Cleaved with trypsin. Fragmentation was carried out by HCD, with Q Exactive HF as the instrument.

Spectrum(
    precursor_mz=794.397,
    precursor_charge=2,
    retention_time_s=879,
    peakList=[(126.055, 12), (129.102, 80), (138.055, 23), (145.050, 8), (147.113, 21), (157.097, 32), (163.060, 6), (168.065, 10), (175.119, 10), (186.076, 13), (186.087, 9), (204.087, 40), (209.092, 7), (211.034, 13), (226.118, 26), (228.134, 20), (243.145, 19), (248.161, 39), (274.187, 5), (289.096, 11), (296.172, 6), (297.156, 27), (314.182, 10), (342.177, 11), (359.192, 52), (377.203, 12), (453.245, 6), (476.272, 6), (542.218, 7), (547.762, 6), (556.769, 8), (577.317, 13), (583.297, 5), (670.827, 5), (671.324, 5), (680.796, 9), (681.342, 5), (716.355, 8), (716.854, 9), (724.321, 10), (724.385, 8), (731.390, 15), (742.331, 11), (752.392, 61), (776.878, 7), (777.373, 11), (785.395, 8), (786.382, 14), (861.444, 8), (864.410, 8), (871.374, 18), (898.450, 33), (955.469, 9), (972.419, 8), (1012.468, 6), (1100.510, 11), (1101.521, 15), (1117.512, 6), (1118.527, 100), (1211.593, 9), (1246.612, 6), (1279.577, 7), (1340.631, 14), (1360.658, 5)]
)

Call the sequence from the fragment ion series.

Precursor (2+) at m/z 794.397: neutral mass 1586.779 Da.

y series, read from the C-terminus, starting from water plus a proton (19.018):
y1 147.113: +128.095 = K
y2 248.161: +101.048 = T
y3 377.203: +129.042 = E
y4 476.272: +99.069 = V
y5 577.317: +101.045 = T
y6 724.385: +147.068 = F
y7 861.444: +137.059 = H
y9 1118.527: +257.083 = a gap that could be C(+57.02) + P, or E + Q
y10 1246.612: +128.085 = K
y11 1360.658: +114.046 = N
Subtract the last y ion from the whole peptide (MH+): 227.13 = a gap that could be A + R, or L/I + N, or Q + V

b series, reading in from the N-terminus, initial value a proton (1.007):
b? 157.097: +156.090 = a gap that could be R, or G + V
b? 228.134: +71.037 = A
b? 342.177: +114.043 = N
b? 864.410: +522.233 = a gap (residues unknown)
b? 1211.593: +347.183 = a gap (residues unknown)
b? 1340.631: +129.038 = E
Going from the last b ion to the whole peptide (MH+ minus water): 229.15 = a gap that could be K + T

So far the sequence reads [gap 156.090]ANK[gap 257.083]HFTVETK, with masses in place of the unread parts.

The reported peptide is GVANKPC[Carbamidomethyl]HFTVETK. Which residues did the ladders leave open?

Gap 156.090 -> GV (156.090)
Gap 257.083 -> PC[Carbamidomethyl] (257.083)
Peptide mass: 1586.788 Da (calculated).

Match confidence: fairly high, 90%
Peak identities: 129.102 (a2); 147.113 (y1); 157.097 (b2); 186.087 (internal AN); 228.134 (b3); 243.145 (internal NK); 248.161 (y2); 314.182 (a4); 342.177 (b4); 359.192 (y3-H2O); 377.203 (y3); 453.245 (b5-NH3); 476.272 (y4); 542.218 (internal PC[Carbamidomethyl]HF); 547.762 (b10-H2O^2+); 556.769 (b10^2+); 577.317 (y5); 670.827 (b12^2+); 671.324 (b12^2+ isotope); 716.355 (y12^2+); 716.854 (y12^2+ isotope); 724.385 (y6); 742.331 (internal PC[Carbamidomethyl]HFTV); 785.395 (precursor-H2O^2+); 861.444 (y7); 864.410 (b8); 1100.510 (y9-H2O); 1118.527 (y9); 1211.593 (b11); 1246.612 (y10); 1340.631 (b12); 1360.658 (y11)